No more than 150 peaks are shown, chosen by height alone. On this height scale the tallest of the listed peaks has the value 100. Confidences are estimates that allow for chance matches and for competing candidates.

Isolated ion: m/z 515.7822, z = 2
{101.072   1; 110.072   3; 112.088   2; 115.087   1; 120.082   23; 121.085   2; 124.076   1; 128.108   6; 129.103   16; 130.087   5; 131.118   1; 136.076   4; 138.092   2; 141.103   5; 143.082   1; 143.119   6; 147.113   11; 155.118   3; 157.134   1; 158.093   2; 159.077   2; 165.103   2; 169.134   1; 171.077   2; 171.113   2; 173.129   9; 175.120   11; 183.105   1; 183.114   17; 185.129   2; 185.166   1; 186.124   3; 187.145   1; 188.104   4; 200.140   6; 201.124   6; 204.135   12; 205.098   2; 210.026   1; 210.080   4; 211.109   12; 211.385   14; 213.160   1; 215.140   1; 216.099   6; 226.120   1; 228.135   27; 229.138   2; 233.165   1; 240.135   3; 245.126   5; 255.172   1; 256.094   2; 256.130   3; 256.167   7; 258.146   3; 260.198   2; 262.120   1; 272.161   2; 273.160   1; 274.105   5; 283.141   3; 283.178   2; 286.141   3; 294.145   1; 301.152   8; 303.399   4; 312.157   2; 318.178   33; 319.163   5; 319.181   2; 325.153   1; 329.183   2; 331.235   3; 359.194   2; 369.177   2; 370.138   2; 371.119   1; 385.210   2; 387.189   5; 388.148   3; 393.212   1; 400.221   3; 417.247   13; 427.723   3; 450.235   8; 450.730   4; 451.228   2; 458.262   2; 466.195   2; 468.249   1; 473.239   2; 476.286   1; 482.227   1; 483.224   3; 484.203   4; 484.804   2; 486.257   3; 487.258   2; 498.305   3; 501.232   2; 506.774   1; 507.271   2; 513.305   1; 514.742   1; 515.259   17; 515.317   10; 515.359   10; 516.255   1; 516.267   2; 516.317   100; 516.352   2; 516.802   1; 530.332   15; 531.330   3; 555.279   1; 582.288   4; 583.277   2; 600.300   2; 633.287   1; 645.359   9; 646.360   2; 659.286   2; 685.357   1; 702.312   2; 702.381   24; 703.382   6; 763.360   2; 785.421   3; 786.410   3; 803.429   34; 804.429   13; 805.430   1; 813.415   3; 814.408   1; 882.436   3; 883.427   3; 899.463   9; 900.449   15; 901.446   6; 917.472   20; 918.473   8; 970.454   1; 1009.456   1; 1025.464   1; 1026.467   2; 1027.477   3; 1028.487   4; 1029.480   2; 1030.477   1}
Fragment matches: 803.429 (y8); 318.178 (y3); 228.135 (b2); 702.381 (y7); 917.472 (y9); 129.103 (y1-H2O); 530.332 (y5); 900.449 (y9-NH3); 417.247 (y4); 804.429 (y8 M+1); 211.109 (b2-NH3); 204.135 (y2); 147.113 (y1); 899.463 (y9-H2O); 645.359 (y6); 301.152 (y3-NH3); 918.473 (y9 M+1); 450.235 (y9-H2O^2); 216.099 (internal NT); 703.382 (y7 M+1); 200.140 (a2); 901.446 (y9-NH3 M+1); 274.105 (internal TGD); 130.087 (y1-NH3); 387.189 (internal TGDL); 484.203 (b5-NH3); 450.730 (y9-NH3^2); 188.104 (internal NT-CO); 785.421 (y8-H2O); 786.410 (y8-NH3); 286.141 (internal GDL); 400.221 (y4-NH3); 186.124 (y2-H2O); 483.224 (b5-H2O); 388.148 (internal NTGD); 531.330 (y5 M+1); 319.181 (y3 M+1); 159.077 (internal TG); 329.183 (b3); 501.232 (b5); 369.177 (b4-NH3); 229.138 (b2 M+1); 312.157 (b3-NH3); 646.360 (y6 M+1); 385.210 (internal GDLV); 473.239 (a5); 507.271 (prec-NH3^2); 256.094 (internal TGD-H2O); 451.228 (y9-NH3^2 M+1); 213.160 (internal LV); 506.774 (prec-H2O^2); 185.166 (internal LV-CO); 513.305 (y5-NH3); 805.430 (y8 M+2); 685.357 (y7-NH3); 393.212 (y8-H2O^2)
Sequence: INTGDLVNGK
Assignment confidence: very high
Modified residues: none; Formula: C43H75N13O16; Monoisotopic mass: 1029.5455 Da; Precursor error: +4.2 ppm; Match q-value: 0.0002; Measured neutral mass: 1029.550 Da; Residues whose order the peaks leave open: none

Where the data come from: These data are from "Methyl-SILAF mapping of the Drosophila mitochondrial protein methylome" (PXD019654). The sample is from Drosophila melanogaster. Cleaved with trypsin. Dissociation method: HCD.